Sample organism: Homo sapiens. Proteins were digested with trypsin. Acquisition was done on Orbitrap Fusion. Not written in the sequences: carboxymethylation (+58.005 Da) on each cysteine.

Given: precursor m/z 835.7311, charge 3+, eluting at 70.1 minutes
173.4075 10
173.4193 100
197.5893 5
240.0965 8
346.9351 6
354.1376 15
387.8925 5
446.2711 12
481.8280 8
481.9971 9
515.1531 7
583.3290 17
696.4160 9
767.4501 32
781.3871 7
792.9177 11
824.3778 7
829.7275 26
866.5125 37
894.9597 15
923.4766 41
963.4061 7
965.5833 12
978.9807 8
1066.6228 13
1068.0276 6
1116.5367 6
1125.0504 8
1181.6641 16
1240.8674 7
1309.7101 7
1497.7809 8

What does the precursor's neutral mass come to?
2504.171 Da = 3 × (m/z − 1.00728).

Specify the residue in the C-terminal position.
R, that is, arginine.

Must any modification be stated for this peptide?
None.

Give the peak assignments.
240.0965 -> b2-NH3, 354.1376 -> b3-NH3, 446.2711 -> y4, 515.1531 -> b4-NH3, 583.3290 -> y5, 696.4160 -> y6, 767.4501 -> y7, 792.9177 -> y15++, 829.7275 -> precursor-H2O+++, 866.5125 -> y8, 894.9597 -> y17++, 923.4766 -> y18++, 965.5833 -> y9, 978.9807 -> y19-NH3++, 1066.6228 -> y10, 1068.0276 -> y20++, 1116.5367 -> y21-NH3++, 1125.0504 -> y21++, 1181.6641 -> y11, 1309.7101 -> y12, 1497.7809 -> y14

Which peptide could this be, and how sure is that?
QQNCQGGFSSTQDTVVALHALSR
Est. probability: 0.99
Could also be: -

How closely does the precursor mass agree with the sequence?
The error is 0.0 ppm, given a calculated m/z of 835.7311.

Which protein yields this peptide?
Alpha-2-macroglobulin (A2M, Q7SIH1, Bos taurus), residues 1278 to 1300.

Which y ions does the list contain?
y4, y5, y6, y7, y8, y9, y10, y11, y12, y14, y15, y17, y18, y20 and y21.

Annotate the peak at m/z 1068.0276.
The peak at m/z 1068.0276 comes from y20++, that is, the last 20 residues (CQGGFSSTQDTVVALHALSR), charge 2+.